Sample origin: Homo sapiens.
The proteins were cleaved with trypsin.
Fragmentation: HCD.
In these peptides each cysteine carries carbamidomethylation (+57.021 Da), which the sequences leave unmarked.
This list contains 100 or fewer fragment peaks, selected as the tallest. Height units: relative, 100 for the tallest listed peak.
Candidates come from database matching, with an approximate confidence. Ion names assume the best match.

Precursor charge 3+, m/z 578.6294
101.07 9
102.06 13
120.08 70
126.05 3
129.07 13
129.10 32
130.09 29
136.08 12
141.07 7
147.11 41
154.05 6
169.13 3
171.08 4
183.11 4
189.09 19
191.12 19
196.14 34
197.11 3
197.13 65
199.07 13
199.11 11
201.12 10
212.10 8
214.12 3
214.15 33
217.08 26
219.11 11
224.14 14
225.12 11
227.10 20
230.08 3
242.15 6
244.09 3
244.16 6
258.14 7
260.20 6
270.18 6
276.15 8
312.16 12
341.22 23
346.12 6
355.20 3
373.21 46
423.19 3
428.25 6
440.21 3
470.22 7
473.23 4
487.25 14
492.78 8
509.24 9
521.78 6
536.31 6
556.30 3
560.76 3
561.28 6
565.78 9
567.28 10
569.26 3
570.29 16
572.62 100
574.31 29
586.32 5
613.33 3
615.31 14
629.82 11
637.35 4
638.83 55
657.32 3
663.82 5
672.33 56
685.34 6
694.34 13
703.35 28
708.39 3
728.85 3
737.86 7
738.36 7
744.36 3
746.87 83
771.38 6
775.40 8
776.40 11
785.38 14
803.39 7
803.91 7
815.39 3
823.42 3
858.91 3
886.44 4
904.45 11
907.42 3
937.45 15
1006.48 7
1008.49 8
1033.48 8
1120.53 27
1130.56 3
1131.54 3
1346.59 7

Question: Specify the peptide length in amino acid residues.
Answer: Its length is 14 residues.

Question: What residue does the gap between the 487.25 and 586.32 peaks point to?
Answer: The gap comes to 99.07. The residue that fits is valine (V), residue mass 99.07.

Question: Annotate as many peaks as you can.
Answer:
* 147.11 = y(1) +K
* 276.15 = y(2) +E
* 373.21 = y(3) +P
* 487.25 = y(4) +N
* 586.32 = y(5) +V
* 428.25 = y(7)++ +RI
* 492.78 = y(8)++ +E
* 574.31 = y(9)++ +Y
* 638.83 = y(10)++ +E
* 703.35 = y(11)++ +E
* 746.87 = y(12)++ +S
* 242.15 = b(2) +QL
* 129.10 = y(1)-H2O
* 130.09 = y(1)-NH3
* 258.14 = y(2)-H2O
* 355.20 = y(3)-H2O
* 470.22 = y(4)-NH3
* 629.82 = y(10)-H2O++
* 694.34 = y(11)-H2O++
* 737.86 = y(12)-H2O++
* 738.36 = y(12)-NH3++
* 224.14 = b(2)-H2O
* 225.12 = b(2)-NH3
* 312.16 = b(3)-NH3
* 440.21 = b(4)-H2O
* 569.26 = b(5)-H2O
* 509.24 = b(8)-H2O++
* 565.78 = b(9)-H2O++
* 615.31 = b(10)-H2O++
* 672.33 = b(11)-H2O++
* 785.38 = b(13)-H2O++
* 101.07 = a(1)
* 214.15 = a(2)
* 572.62 = precursor-H2O+++
* 183.11 = int. LS-H2O
* 189.09 = int. SE-CO
* 199.07 = int. SE-H2O
* 199.11 = int. PE-CO
* 201.12 = int. LS
* 212.10 = int. NP
* 214.12 = int. VN
* 217.08 = int. SE
* 227.10 = int. PE
* 346.12 = int. SEE
* 102.06 = Imm-E
* 136.08 = Imm-Y

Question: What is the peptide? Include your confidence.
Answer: QLSEEYERIVNPEK, probability 99%

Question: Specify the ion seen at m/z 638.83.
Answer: m/z 638.83 corresponds to y(10)++, i.e. the last 10 residues (EYERIVNPEK), charge 2+.

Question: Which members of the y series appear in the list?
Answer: y1, y2, y3, y4, y5, y7, y8, y9, y10, y11 and y12.

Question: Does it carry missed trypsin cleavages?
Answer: 1, C-terminal to R8.